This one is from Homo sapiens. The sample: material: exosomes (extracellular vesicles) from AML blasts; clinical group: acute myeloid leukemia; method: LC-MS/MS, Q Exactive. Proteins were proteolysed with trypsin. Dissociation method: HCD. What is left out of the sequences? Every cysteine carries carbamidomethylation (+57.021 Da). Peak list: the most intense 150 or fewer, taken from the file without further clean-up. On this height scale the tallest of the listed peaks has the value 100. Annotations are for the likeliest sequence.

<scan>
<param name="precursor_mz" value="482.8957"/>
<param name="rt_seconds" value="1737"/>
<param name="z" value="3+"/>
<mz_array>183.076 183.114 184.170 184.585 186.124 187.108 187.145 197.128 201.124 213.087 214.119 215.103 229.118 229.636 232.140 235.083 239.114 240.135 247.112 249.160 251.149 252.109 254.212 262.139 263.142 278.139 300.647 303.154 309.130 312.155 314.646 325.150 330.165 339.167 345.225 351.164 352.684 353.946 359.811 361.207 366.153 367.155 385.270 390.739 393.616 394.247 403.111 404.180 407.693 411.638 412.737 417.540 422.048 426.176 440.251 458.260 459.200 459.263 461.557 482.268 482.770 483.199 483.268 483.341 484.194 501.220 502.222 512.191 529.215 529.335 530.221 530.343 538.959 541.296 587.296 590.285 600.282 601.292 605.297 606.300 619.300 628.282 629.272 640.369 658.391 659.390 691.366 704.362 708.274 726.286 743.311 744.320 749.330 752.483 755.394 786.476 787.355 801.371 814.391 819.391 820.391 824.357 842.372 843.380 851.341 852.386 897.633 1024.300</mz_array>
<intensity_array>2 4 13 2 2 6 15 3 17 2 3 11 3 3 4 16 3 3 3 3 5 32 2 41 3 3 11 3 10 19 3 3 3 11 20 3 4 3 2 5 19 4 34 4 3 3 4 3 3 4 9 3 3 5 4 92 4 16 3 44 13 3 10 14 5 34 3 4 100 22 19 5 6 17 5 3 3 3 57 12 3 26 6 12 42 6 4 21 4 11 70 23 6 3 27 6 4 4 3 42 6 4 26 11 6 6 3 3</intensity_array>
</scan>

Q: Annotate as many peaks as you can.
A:
529.22  b5
458.26  y4
743.31  b7
605.30  y5
819.39  y7
262.14  y2
501.22  a5
252.11  b2
755.39  y7-CH4SO
628.28  b6
842.37  b8
744.32  b7+i
704.36  y6
312.16  PVD internal
366.15  b4
530.22  b5+i
541.30  y5-CH4SO
459.26  y4+i
235.08  b2-NH3
606.30  y5+i
640.37  y6-CH4SO
726.29  b7-NH3
843.38  b8+i
215.10  VD internal
309.13  b3
820.39  y7+i
187.11  VD-CO internal
361.21  y3
367.16  b4+i
801.37  y7-H2O
440.25  y4-H2O
352.68  y6²⁺
512.19  b5-NH3
247.11  VM(+15.99) internal
229.64  y4²⁺
303.15  y5²⁺
502.22  a5+i
197.13  PV internal
263.14  y2+i
314.65  b6²⁺

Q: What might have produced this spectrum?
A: NHGGYVDVM(+15.99)PVDK
Assignment confidence: 99%